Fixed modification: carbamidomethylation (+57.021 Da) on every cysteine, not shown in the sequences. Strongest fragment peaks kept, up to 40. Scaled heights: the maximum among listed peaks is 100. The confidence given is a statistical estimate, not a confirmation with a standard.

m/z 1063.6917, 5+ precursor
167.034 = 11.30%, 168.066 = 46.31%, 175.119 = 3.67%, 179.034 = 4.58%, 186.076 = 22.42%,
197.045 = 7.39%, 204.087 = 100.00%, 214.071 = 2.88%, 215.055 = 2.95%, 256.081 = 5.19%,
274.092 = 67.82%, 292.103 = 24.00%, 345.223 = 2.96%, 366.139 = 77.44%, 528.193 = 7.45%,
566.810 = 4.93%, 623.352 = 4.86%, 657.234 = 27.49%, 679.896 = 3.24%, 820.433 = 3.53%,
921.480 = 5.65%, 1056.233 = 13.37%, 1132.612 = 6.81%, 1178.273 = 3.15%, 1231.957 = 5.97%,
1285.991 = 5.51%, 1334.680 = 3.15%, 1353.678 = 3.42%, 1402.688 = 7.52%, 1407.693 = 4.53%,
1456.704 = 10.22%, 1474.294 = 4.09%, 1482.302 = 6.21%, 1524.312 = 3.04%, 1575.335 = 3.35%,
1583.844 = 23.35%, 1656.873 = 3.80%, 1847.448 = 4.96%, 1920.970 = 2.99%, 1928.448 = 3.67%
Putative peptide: LSLHRPALEDLLLGSEAN[+2350.8304]LTCTLTGLR
ID confidence: probable
Lower-ranked matches: nothing close
Monoisotopic mass: 5313.4213 Da
Neutral mass: 5313.422 Da
Interpreted peaks: 175.119 is y1 | 345.223 is y3 | 820.433 is y7 | 921.480 is y8 | 1132.612 is b10 | 566.810 is b10²⁺ | 623.352 is b11²⁺ | 679.896 is b12²⁺ | 168.066 is ox HexNAc-2H2O | 186.076 is ox HexNAc-H2O | 204.087 is ox HexNAc | 274.092 is ox NeuAc-H2O | 292.103 is ox NeuAc | 366.139 is ox HexHexNAc | 528.193 is ox Hex2HexNAc | 657.234 is ox HexHexNAcNeuAc | 1056.233 is Y1³⁺ | 1231.957 is Y4³⁺ | 1482.302 is Y0²⁺ | 1583.844 is Y1²⁺ | 1656.873 is Y1+Fuc²⁺ | 1847.448 is Y4²⁺ | 1928.448 is Y5²⁺

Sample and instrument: Recorded for this sample: material: plasma. Digestion was done with trypsin. The experiment used HCD for fragmentation.